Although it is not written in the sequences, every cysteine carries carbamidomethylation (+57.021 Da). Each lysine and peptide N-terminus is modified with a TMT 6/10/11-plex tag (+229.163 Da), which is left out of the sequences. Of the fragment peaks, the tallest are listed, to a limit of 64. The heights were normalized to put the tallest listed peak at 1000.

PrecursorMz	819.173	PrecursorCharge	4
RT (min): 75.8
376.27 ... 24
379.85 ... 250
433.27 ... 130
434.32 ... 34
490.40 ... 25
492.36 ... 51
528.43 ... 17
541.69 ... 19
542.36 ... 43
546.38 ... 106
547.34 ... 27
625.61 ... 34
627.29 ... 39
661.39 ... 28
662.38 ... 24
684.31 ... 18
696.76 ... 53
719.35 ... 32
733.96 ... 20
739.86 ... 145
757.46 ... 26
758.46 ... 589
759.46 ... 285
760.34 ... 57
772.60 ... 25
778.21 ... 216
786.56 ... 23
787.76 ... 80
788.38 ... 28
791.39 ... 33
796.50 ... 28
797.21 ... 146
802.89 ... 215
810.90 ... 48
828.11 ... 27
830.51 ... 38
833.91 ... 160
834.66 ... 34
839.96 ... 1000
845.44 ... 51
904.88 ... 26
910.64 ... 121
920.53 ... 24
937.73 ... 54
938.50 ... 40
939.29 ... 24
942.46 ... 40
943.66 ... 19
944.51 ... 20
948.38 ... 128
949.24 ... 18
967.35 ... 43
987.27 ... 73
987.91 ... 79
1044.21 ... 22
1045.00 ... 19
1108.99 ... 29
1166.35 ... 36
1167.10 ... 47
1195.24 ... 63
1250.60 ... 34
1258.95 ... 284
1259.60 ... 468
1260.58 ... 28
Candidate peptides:
- SIAACHNVGLLAHDGQVNEDGQPDLGK: firm
Chemical formula: C133[13C]8H227N39[15N]2O46S
Matched intensity: 35%
Backbone bonds with an ion: 8 of 26
Protein: Cytochrome c oxidase assembly factor 7 (COA7, Q96BR5)
Precursor neutral mass: 3272.663 Da
Order taken from the database: S1-H6, N7-H13, D14-N18, E19-Q22
Assignments: y1 at 376.27 | y2 at 433.27 | y3 at 546.38 | y4 at 661.39 | y5 at 758.46 | y5^2 at 379.85 | y21^3 at 802.89 | b13^2 at 787.76 | b18^2 at 1044.21 | b22^2 at 1258.95 | y2+i at 434.32 | y3+i at 547.34 | y5+i at 759.46

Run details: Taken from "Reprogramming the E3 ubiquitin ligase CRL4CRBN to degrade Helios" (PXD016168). Sample from Homo sapiens. Sample conditions: run type: fraction series; strain: Jurkat; material: cells; health: T-cell acute lymphoblastic leukemia cell line; time: 4 hours; tmt channels: vehicle (DMSO) x3, ALV1 1 µM, ALV2 1 µM; fraction: 4. Proteolytic enzyme: trypsin. Instrument: Orbitrap Fusion Lumos, CID. Fragment masses are of low resolution, good to about 0.5 m/z.